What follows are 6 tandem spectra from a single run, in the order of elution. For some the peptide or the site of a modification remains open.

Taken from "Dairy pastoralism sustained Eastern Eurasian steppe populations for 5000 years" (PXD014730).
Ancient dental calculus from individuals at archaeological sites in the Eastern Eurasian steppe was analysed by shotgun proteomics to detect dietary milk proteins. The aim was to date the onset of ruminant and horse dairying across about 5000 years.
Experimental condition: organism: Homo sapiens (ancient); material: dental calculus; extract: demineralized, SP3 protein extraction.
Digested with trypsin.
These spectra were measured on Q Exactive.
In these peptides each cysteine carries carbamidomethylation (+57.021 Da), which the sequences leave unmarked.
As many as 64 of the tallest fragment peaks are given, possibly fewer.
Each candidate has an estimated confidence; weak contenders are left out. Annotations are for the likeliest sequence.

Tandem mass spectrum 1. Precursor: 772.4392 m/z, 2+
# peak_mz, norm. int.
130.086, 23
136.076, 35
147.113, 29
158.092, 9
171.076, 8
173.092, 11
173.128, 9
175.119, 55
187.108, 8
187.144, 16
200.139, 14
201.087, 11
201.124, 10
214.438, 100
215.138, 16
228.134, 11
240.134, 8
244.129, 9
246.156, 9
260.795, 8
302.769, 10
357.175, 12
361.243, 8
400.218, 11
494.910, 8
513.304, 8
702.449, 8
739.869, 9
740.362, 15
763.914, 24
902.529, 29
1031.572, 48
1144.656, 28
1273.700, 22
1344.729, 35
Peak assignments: -
Possible peptides: none found

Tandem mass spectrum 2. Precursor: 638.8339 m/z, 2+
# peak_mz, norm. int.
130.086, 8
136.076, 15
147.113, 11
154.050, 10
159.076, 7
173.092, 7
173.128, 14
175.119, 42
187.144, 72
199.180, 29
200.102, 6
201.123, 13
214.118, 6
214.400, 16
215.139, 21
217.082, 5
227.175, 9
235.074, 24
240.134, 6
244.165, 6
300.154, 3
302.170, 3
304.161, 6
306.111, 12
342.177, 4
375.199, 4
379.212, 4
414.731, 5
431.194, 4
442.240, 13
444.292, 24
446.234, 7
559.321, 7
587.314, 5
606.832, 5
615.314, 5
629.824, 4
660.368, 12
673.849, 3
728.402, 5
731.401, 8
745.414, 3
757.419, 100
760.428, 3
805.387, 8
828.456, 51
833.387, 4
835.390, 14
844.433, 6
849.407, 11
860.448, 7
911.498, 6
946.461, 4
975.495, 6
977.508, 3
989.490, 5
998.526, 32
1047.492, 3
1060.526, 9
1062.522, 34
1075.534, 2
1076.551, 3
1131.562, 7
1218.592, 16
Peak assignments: y1 +R at 175.119 | y4 +GLV at 444.292 | y5 +D at 559.321 | y6 +T at 660.368 | y7 +P at 757.419 | y7(2+) at 379.212 | y8 +A at 828.456 | y8(2+) at 414.731 | y10 +AM[Dioxidation] at 1062.522 | b2 +TI at 215.139 | b4-H2O at 431.194 | a2 at 187.144 | precursor-H2O(2+) at 629.824 | internal TD at 217.082 | internal AM[Dioxidation] at 235.074 | internal AM[Dioxidation]A at 306.111
Possible peptides:
#1 TIAM[Dioxidation]APTDGLVR 85%
Elemental formula: C53H93N15O19S
Backbone bonds with an ion: 7 of 11
Stretches of unproven order: T1-I2, A3-M4, G9-V11

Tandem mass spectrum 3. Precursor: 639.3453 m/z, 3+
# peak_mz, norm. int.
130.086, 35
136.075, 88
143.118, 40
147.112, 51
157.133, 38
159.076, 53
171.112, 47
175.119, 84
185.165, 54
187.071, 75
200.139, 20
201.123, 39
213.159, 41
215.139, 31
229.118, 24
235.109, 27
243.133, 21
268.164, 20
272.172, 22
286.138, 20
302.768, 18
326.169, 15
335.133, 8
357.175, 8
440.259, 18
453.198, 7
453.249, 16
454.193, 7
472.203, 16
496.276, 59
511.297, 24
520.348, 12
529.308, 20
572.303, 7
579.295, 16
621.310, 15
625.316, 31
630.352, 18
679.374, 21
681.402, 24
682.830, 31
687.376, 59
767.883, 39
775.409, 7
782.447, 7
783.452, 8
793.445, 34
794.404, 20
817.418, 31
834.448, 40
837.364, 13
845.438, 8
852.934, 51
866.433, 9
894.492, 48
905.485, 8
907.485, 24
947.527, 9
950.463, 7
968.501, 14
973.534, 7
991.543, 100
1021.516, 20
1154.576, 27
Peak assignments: y1 +R at 175.119 | y2 +P at 272.172 | y5 +GVT at 529.308 | y6 +T at 630.352 | y7 +G at 687.376 | y8 +F at 834.448 | y9 +L at 947.527 | b2 +AK at 200.139 | b6 at 572.303 | b10 at 968.501 | y5-H2O at 511.297 | y8-NH3 at 817.418
Possible peptides:
#1 AKETAAPVAELFGTGVTPR picked at isotope +1 90%
Elemental formula: C85H139N23O27
Backbone bonds with an ion: 9 of 18
Stretches of unproven order: A1-K2, E3-A6, P7-E10, G15-T17

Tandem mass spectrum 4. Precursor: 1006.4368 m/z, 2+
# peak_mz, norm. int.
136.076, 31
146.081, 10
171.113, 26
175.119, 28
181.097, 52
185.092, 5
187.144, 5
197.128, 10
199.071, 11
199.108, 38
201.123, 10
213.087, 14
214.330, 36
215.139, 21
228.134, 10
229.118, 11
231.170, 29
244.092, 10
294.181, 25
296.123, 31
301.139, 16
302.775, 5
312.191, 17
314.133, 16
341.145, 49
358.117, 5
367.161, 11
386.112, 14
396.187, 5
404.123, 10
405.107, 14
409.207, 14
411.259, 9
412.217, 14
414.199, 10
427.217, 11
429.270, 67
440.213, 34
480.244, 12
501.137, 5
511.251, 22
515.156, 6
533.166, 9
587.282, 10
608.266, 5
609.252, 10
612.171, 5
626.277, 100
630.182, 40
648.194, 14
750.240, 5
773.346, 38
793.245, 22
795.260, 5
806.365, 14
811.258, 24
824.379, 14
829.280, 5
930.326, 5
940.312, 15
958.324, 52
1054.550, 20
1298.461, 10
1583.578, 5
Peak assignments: y2 +LV at 231.170 | y4 +PT at 429.270 | y10 at 1054.550 | b3 +EGG at 244.092 | b4 +C at 404.123 | b5 +E at 533.166 | b6 +D at 648.194 | b7 +Y at 811.258 | b8 +F at 958.324 | b11 +PN[Deamidated]Q at 1298.461 | y4-H2O at 411.259 | b4-H2O at 386.112 | b5-H2O at 515.156 | b6-H2O at 630.182 | b7-H2O at 793.245 | b8-H2O at 940.312 | a8 at 930.326 | internal PTL-H2O at 294.181 | internal DPT-H2O at 296.123 | internal PTL at 312.191 | internal DPT at 314.133 | internal PN[Deamidated]Q at 341.145 | internal CED at 405.107 | internal N[Deamidated]QVA at 414.199 | internal DPTL at 427.217 | internal PN[Deamidated]QV at 440.213 | internal PN[Deamidated]QVA at 511.251 | internal PN[Deamidated]QVAD at 626.277 | Imm-Y at 136.076
Possible peptides:
#1 EGGCEDYFPN[Deamidated]QVADPTLV 50%
#2 EGGCEDYFPNQ[Deamidated]VADPTLV 50%

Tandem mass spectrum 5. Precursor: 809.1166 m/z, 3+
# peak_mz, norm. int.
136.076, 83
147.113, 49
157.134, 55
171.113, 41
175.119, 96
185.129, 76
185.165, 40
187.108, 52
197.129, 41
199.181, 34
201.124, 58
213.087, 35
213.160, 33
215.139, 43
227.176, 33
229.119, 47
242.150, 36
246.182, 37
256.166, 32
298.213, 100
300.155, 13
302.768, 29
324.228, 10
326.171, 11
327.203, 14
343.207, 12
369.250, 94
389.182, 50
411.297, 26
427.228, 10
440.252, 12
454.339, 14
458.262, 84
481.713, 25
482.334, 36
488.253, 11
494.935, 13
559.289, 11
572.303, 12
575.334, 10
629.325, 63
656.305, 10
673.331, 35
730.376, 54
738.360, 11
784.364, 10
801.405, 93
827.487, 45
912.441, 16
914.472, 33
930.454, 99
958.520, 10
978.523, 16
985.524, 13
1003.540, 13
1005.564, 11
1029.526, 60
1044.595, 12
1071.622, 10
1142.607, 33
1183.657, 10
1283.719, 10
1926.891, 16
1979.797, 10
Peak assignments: y1 +K at 147.113 | y2 +V at 246.182 | y4 +PD at 458.262 | y5 +N at 572.303 | y6 +G at 629.325 | y7 +T at 730.376 | y8 +A at 801.405 | y9 +E at 930.454 | y10 +V at 1029.526 | y11 +L at 1142.607 | b2 +IA at 185.129 | b3 +L at 298.213 | b4 +L at 411.297 | b5 +A at 482.334 | y4-H2O at 440.252 | y9-H2O at 912.441 | y17-H2O(2+) at 914.472 | a2 at 157.134 | a5 at 454.339 | internal LV-CO at 185.165 | internal LL-CO at 199.181 | internal VE-CO at 201.124 | internal PD at 213.087 | internal LV at 213.160 | internal LL at 227.176 | internal VE at 229.119 | internal QL at 242.150 | internal VEA at 300.155 | internal ALLA at 369.250 | internal PYQ at 389.182 | internal NAQL at 427.228 | internal PYQV at 488.253 | internal PYQVNA at 673.331 | Imm-Y at 136.076
Possible peptides:
#1 IALLAPYQVNAQLVEATGNPDVK picked at isotope +1 90%
Elemental formula: C109H178N28O34
Backbone bonds with an ion: 14 of 22
Stretches of unproven order: I1-A2, P6-Q12, P20-D21

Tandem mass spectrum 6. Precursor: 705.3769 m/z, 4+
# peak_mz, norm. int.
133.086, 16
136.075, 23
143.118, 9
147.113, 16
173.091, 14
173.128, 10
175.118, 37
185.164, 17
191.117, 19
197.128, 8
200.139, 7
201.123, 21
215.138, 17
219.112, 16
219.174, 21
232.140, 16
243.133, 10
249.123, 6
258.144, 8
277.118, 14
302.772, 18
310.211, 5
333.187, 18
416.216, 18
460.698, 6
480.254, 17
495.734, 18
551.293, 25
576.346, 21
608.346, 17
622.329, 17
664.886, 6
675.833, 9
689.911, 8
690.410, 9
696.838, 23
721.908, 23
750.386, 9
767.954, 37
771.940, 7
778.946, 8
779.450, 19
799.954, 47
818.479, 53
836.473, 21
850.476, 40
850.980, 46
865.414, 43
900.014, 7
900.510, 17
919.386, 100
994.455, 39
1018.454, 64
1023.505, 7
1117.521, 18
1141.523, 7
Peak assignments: y1 +R at 175.118 | y10(2+) at 608.346 | y11(2+) +L at 664.886 | y12(2+) +N at 721.908 | y14(2+) +GV at 799.954 | y15(2+) +T at 850.476 | y16(2+) +V at 900.014 | b2 +FA at 219.112 | b9 at 919.386 | b10 +V at 1018.454 | b11 +V at 1117.521 | y10-CH4SO(2+) at 576.346 | y12-CH4SO(2+) at 689.911 | y14-CH4SO(2+) at 767.954 | y15-CH4SO(2+) at 818.479 | b5-H2O(2+) at 243.133 | a2 at 191.117 | internal VTG at 258.144 | y12-CH4SO(2+) iso1 at 690.410 | y15(2+) iso1 at 850.980 | y16(2+) iso1 at 900.510
Possible peptides:
#1 FAAGRDDADVVTGVNLPM[Oxidation]VIEVLSRR picked at isotope +2 75%
#2 FAAGRDDADVVTGVNLP[Oxidation]MVIEVLSRR picked at isotope +2 15%